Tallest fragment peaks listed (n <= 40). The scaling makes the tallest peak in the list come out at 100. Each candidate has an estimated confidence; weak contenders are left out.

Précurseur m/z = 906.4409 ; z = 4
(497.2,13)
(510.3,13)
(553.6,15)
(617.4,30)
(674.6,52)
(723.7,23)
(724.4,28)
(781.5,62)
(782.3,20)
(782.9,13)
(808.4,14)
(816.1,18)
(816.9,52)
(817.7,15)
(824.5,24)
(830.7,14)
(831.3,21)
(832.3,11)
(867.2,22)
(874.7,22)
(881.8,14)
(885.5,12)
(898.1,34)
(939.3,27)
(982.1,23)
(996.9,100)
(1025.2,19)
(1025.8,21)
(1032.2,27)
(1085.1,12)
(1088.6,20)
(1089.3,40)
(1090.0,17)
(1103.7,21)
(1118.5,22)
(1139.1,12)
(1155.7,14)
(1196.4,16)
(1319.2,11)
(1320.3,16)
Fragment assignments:
- 510.3: y4
- 553.6: b7²⁺
- 617.4: b8²⁺
- 674.6: b9²⁺
- 781.5: b11²⁺
- 881.8: b13²⁺
- 939.3: b14²⁺
- 982.1: y17²⁺
- 996.9: b15²⁺
- 1025.2: b16²⁺
- 1088.6: b7-NH3
- 1089.3: y19²⁺
- 1320.3: b21-H2O²⁺
ID: (+229.16)-RDYSLQIQNVDVTDDGPYTC(+57.02)SVQTQHTPR
Probability: 90%
PTMs: a TMT 6/10/11-plex tag on the N-terminus and carbamidomethylation on C20 | Molecular formula: C150[13C]4H241N44[15N]O54S | Calculated mass: 3621.7321 Da | Error: +0.7 ppm | Explained intensity: 45% | Order not shown by the fragments: R1-I7, P17-Q25, H26-R29

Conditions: Organisms in this study: Homo sapiens and Mus musculus. Sample conditions: material: hippocampus; tmt channels: Ubqln2 knockout and wild type littermates mixed; method: TMT10-plex SPS-MS3, Orbitrap Fusion; fraction: 11. Proteins were cut into peptides with trypsin. Fragmentation: CID. Expect fragment mass errors of up to 0.5 m/z.